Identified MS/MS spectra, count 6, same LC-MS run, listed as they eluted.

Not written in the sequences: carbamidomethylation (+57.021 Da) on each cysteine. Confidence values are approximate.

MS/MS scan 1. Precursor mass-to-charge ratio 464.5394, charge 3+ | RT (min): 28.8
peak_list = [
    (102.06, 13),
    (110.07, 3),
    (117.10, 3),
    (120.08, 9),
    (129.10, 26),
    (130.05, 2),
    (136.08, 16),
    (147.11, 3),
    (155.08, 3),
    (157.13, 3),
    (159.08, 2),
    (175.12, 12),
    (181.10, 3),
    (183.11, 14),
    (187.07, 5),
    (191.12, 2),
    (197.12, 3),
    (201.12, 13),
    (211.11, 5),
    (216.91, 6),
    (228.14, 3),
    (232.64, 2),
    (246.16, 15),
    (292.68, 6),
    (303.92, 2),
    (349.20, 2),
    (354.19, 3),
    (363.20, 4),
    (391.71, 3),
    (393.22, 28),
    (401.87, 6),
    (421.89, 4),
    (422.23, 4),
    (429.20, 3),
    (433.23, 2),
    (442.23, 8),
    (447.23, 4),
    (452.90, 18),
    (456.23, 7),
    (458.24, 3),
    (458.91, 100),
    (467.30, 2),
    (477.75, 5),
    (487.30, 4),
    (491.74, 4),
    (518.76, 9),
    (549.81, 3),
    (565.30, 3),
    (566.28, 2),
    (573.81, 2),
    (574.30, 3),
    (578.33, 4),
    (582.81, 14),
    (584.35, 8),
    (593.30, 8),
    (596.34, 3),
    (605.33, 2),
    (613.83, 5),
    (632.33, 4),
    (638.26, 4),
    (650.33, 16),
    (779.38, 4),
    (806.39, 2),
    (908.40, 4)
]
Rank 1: VQFCHTDDNQK, 0.90
Mods: only the fixed ones | Monoisotopic mass: 1390.5936 Da | Share of listed intensity explained: 11% | Cleavages seen: 3 of 10 | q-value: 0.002 | Neutral mass: 1390.596 Da | Order not fixed by the main ion series: V1-Q2, F3-C4, H5-Q10
Peak labels:
mz,ion
110.07,imm H
120.08,imm F
129.10,y1-H2O
147.11,y1
211.11,b2-NH3
228.14,b2
429.20,y7^2+
638.26,y10-NH3^2+

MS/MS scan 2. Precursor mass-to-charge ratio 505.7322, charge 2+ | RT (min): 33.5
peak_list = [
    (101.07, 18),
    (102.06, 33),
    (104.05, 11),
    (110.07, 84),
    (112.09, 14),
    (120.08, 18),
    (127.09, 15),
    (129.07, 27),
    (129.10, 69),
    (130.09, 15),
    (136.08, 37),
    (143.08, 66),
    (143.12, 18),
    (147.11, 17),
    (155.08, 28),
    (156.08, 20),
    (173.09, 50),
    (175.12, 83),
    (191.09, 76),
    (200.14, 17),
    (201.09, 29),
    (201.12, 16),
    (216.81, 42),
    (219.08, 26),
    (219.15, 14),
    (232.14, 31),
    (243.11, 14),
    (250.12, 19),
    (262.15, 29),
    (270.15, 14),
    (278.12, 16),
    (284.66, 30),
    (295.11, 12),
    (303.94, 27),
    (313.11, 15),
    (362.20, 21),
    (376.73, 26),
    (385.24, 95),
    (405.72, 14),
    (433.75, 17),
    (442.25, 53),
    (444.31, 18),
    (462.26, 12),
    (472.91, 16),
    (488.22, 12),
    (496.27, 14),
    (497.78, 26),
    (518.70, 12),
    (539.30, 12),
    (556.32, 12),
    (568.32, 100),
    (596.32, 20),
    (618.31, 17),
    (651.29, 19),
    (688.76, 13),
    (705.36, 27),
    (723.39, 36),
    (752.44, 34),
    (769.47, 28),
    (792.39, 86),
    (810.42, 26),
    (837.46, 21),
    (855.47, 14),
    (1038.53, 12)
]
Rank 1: SMSSLQDSR, 0.99
Mods: none | Monoisotopic mass: 1009.4499 Da | Share of listed intensity explained: 21% | Cleavages seen: 4 of 8 | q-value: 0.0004 | Neutral mass: 1009.450 Da | Order not fixed by the main ion series: S1-M2, S4-D7
Peak labels:
mz,ion
101.07,imm Q
104.05,imm M
112.09,imm R-NH3
175.12,y1
191.09,a2
219.08,b2
262.15,y2
278.12,a3
488.22,b5-H2O
705.36,y6
792.39,y7

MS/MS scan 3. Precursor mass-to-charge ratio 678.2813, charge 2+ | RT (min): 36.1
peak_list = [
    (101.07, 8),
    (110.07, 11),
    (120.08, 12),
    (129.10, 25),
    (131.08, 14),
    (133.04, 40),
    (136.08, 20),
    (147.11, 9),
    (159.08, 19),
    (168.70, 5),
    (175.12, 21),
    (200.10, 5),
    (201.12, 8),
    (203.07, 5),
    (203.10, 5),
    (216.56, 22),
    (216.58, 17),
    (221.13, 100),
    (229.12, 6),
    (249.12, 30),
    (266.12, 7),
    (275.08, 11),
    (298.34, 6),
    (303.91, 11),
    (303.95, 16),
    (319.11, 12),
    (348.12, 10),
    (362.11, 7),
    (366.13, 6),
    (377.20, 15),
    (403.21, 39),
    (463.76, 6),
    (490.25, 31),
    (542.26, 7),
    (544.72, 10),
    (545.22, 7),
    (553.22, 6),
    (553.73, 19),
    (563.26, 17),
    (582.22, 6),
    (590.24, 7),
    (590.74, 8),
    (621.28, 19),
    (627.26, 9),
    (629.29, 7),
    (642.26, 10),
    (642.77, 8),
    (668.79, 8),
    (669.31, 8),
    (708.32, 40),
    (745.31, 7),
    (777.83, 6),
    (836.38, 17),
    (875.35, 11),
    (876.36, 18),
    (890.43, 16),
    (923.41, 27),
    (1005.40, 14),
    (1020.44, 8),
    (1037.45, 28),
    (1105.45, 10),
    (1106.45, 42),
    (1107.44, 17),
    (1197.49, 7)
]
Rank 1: SACNSQSMSPMR, 0.99
Mods: only the fixed ones | Monoisotopic mass: 1354.5428 Da | Share of listed intensity explained: 36% | Cleavages seen: 9 of 11 | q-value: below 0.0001 | Neutral mass: 1354.548 Da | Order not fixed by the main ion series: S1-A2, P10-M11
Peak labels:
mz,ion
101.07,imm Q
131.08,a2
133.04,imm C(cam)
159.08,b2
175.12,y1
319.11,b3
362.11,int CNS
403.21,y3
490.25,y4
590.24,y10-H2O^2+
590.74,y10-NH3^2+
621.28,y5
708.32,y6
836.38,y7
923.41,y8
1020.44,y9-NH3
1037.45,y9
1197.49,y10

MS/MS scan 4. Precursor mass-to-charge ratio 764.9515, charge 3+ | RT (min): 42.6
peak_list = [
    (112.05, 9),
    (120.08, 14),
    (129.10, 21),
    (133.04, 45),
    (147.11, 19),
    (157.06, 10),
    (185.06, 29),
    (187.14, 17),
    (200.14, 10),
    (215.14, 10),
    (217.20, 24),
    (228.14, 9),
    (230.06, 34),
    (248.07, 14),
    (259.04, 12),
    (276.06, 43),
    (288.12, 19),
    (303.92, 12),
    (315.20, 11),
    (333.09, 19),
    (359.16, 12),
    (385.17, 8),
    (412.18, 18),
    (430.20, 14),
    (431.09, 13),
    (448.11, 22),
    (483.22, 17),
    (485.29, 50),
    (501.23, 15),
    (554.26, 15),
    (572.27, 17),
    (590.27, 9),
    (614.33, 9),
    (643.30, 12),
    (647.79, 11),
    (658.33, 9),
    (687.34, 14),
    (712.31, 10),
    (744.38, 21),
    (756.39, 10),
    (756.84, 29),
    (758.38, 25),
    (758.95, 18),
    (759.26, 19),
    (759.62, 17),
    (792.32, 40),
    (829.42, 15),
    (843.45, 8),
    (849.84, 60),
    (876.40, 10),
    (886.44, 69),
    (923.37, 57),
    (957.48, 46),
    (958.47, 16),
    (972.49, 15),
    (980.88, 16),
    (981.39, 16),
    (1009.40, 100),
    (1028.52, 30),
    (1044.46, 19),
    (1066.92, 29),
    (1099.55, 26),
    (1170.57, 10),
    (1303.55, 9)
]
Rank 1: CDGDFDCEDRTDEANCSVK, 0.99
Mods: only the fixed ones | Monoisotopic mass: 2291.8365 Da | Share of listed intensity explained: 40% | Cleavages seen: 10 of 18 | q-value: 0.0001 | Neutral mass: 2291.833 Da | Order not fixed by the main ion series: R10-V18
Peak labels:
mz,ion
120.08,imm F
129.10,y1-H2O
133.04,a1
147.11,y1
248.07,a2
276.06,b2
315.20,y3-H2O
333.09,b3
448.11,b4
590.27,y10^2+
647.79,y11^2+
712.31,y12^2+
758.95,prec-H2O^3+
792.32,y13^2+
849.84,y14^2+
923.37,y15^2+
980.88,y16^2+
1009.40,y17^2+
1066.92,y18^2+
Likely interfering peptide: SEAAAAAAGAASDPAAAR, 2+, precursor 764.87. Ions: b3 288.12, b4 359.16, b5 430.20, y5 485.29, b6 501.23, b7 572.27, b8 643.30, y7 687.34, y8 758.38, y9 829.42, y10 886.44, y11 957.48, y12 1028.52, b13 1044.46, y13 1099.55

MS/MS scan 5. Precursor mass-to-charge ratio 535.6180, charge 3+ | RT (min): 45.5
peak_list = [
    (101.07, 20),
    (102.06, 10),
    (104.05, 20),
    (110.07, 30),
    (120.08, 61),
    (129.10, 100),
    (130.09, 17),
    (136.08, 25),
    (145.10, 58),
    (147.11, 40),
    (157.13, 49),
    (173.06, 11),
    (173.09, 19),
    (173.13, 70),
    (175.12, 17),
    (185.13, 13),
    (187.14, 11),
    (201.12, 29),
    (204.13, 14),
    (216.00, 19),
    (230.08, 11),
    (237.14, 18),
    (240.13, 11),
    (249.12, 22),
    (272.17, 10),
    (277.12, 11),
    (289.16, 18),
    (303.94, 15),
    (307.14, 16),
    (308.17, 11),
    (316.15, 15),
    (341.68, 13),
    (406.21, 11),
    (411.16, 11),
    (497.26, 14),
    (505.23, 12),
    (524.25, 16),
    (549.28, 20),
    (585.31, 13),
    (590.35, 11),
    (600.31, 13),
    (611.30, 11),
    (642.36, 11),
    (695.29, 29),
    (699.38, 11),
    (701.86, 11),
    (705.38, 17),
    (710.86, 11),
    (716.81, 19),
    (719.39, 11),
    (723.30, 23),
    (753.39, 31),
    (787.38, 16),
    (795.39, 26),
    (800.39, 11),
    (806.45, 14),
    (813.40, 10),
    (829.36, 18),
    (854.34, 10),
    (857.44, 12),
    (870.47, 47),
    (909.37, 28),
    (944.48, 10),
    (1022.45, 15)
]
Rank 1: AIEKETDLDSLKDK, 0.90
Mods: none | Monoisotopic mass: 1603.8305 Da | Share of listed intensity explained: 22% | Cleavages seen: 5 of 13 | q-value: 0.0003 | Neutral mass: 1603.832 Da | Order not fixed by the main ion series: A1-I2, E3-D7, S10-D13
Peak labels:
mz,ion
102.06,imm E
129.10,y1-H2O
130.09,y1-NH3
147.11,y1
157.13,a2
185.13,b2
590.35,y5
701.86,y12-H2O^2+
705.38,y6
710.86,y12^2+
787.38,b7

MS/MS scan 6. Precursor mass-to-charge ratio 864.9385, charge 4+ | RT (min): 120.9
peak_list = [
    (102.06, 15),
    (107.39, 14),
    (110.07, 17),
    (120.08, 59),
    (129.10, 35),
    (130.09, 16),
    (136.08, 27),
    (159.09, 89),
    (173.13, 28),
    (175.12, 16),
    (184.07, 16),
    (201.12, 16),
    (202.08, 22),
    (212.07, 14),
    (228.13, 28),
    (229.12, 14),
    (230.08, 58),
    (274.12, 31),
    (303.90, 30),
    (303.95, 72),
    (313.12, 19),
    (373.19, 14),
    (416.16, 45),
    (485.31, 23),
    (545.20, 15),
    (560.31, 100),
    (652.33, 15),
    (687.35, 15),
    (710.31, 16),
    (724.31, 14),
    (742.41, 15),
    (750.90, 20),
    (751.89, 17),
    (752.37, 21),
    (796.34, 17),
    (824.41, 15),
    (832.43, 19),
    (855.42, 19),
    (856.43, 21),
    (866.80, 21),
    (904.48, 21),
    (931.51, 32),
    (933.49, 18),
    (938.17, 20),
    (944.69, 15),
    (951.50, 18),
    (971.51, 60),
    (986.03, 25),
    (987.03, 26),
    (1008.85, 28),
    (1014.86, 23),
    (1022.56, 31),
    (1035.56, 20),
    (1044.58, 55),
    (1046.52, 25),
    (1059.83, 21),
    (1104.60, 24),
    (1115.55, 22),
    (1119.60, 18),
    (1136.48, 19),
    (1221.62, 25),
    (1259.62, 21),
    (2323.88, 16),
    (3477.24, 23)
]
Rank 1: NDWETTIENFHVVETLADNAIIVYQTHKR, 0.90
Mods: none | Monoisotopic mass: 3455.7110 Da | Share of listed intensity explained: 35% | Cleavages seen: 9 of 28 | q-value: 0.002 | Neutral mass: 3455.725 Da | Order not fixed by the main ion series: N1-D2, T5-H11, V13-I21, Y24-K28
Peak labels:
mz,ion
102.06,imm E
110.07,imm H
120.08,imm F
136.08,imm Y
159.09,imm W
175.12,y1
202.08,a2
212.07,b2-H2O
230.08,b2
416.16,b3
545.20,b4
832.43,y6
931.51,y7
971.51,y25^3+
986.03,y17^2+
1035.56,y18^2+
1044.58,y8

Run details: The origin of the sample is Mus musculus. Experimental condition: genotype: wild type; health: healthy. Cleavage enzyme: trypsin. Instrument: Q Exactive HF-X, HCD.